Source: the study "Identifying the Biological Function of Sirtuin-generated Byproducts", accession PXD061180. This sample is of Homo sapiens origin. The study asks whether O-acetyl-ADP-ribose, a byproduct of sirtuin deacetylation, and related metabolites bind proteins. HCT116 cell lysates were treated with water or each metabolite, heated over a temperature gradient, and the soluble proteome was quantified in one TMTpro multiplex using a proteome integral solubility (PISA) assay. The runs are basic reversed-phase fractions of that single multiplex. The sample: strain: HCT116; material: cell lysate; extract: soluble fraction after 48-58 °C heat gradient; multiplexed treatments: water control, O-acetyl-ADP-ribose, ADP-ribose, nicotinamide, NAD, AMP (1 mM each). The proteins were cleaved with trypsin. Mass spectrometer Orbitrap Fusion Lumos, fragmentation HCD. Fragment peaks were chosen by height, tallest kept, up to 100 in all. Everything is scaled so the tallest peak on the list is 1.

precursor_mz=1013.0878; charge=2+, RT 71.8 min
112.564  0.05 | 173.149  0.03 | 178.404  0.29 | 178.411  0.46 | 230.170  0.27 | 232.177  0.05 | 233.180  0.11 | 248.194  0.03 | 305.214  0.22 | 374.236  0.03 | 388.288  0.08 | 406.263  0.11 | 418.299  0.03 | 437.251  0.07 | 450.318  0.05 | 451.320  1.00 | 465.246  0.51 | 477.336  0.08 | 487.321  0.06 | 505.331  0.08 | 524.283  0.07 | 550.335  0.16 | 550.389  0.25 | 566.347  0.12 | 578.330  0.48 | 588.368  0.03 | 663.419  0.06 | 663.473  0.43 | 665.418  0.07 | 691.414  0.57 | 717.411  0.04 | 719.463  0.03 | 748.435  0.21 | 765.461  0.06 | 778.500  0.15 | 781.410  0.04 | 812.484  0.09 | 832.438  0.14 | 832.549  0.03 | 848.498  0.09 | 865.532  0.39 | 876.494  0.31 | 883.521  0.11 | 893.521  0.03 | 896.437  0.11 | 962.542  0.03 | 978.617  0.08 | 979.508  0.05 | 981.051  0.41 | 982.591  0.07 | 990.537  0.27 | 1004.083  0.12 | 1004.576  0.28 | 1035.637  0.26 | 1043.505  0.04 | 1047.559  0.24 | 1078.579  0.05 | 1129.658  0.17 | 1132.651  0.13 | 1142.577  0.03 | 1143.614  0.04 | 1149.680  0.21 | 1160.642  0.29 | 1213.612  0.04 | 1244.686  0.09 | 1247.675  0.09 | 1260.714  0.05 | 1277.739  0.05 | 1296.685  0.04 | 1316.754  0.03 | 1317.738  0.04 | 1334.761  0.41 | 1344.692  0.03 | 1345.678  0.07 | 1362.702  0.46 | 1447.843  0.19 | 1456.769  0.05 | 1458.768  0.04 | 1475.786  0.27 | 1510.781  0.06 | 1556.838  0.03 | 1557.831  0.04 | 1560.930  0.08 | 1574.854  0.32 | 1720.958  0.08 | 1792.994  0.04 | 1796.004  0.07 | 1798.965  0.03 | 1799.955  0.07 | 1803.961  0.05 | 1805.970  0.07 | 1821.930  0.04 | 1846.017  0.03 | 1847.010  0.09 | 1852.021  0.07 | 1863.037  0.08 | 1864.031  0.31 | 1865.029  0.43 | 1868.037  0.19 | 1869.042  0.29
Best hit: [TMTpro]-C[Carbamidomethyl]ILGQNGISDLVK[TMTpro]
Match probability: 99%
PTMs: a TMTpro tag on the N-terminus, carbamidomethylation on C1 and a TMTpro tag on K13; Formula: C76[13C]14H155N19[15N]4O26S; Calculated mass: 2024.1585 Da; Explained intensity: 61%; Bonds covered: 12 of 12; Source protein: L-lactate dehydrogenase A chain (LDHA, P00338); Position in protein: 293-305; Protein's organism: Homo sapiens; Neutral mass: 2024.161 Da; Residues the ladder does not order: none
Explained peaks:
451.320 y1
550.389 y2
663.473 y3
778.500 y4
865.532 y5
978.617 y6
1035.637 y7
1149.680 y8
1277.739 y9
1334.761 y10
1447.843 y11
1560.930 y12
465.246 b1
578.330 b2
691.414 b3
748.435 b4
876.494 b5
990.537 b6
1047.559 b7
1160.642 b8
1247.675 b9
1362.702 b10
1475.786 b11
1574.854 b12
848.498 y5-NH3
1132.651 y8-NH3
1260.714 y9-NH3
1316.754 y10-H2O
1317.738 y10-NH3
1143.614 b8-NH3
1344.692 b10-H2O
1345.678 b10-NH3
1458.768 b11-NH3
1556.838 b12-H2O
1557.831 b12-NH3
437.251 a1
550.335 a2
663.419 a3
962.542 a6
1004.083 parent-H2O²⁺
1004.576 parent-NH3²⁺
305.214 tag ion